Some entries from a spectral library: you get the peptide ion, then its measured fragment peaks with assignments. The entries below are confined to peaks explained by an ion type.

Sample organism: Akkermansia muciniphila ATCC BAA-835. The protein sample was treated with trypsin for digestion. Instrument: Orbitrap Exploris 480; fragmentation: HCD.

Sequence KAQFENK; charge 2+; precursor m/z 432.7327
101.108 : 88 = a1 | 102.055 : 54 = Imm-E
129.102 : 1000 = y1-H2O | 130.086 : 130 = y1-NH3
147.113 : 178 = y1 | 183.113 : 77 = b2-NH3
200.103 : 104 = internal-AQ | 200.139 : 81 = b2
244.130 : 88 = y2-NH3 | 261.155 : 343 = y2
276.134 : 53 = internal-QF | 310.187 : 50 = b3-H2O
311.172 : 104 = b3-NH3 | 328.198 : 72 = b3
347.171 : 68 = internal-AQF | 372.189 : 59 = y3-H2O
390.195 : 96 = y3 | 405.174 : 46 = internal-QFE
424.218 : 426 = prec-NH3 2+ | 458.240 : 61 = b4-NH3
475.264 : 79 = b4 | 537.265 : 272 = y4
587.286 : 75 = b5-NH3 | 604.301 : 114 = b5
647.320 : 65 = y5-H2O | 648.300 : 186 = y5-NH3
665.322 : 201 = y5 | 701.326 : 97 = b6-NH3
718.352 : 77 = b6 | 719.336 : 143 = y6-NH3
736.362 : 783 = y6
Conf.: high

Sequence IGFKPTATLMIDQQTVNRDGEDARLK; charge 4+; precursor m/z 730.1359
104.053 : 239 = Imm-M | 129.102 : 125 = y1-H2O
399.729 : 102 = b8-H2O 2+ | 408.733 : 70 = b8 2+
456.272 : 138 = b9-H2O 2+ | 465.278 : 92 = b9 2+
487.334 : 245 = y4 | 530.796 : 72 = b10 2+
587.304 : 104 = y10 2+ | 636.836 : 103 = y11 2+
687.360 : 339 = y12 2+ | 715.412 : 76 = b7
742.874 : 94 = y13-NH3 2+ | 751.388 : 331 = y13 2+
788.431 : 79 = y7 | 798.449 : 183 = b8-H2O
806.907 : 225 = y14-NH3 2+ | 815.419 : 392 = y14 2+
816.454 : 408 = b8 | 864.423 : 182 = y15-NH3 2+
872.933 : 1000 = y15 2+ | 920.476 : 67 = y16-H2O 2+
920.965 : 114 = y16-NH3 2+ | 994.994 : 360 = y17 2+
1060.586 : 295 = b10
Conf.: high

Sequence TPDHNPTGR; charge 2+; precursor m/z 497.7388
110.071 : 484 = Imm-H | 171.113 : 190 = a2
175.119 : 361 = y1 | 199.108 : 165 = b2
252.109 : 157 = internal-HN | 341.175 : 572 = y6 2+
398.689 : 258 = y7 2+ | 430.242 : 1000 = y4
438.209 : 181 = y8-H2O 2+ | 447.215 : 896 = y8 2+
544.284 : 715 = y5 | 565.237 : 143 = b5
681.344 : 536 = y6 | 796.370 : 498 = y7
Conf.: high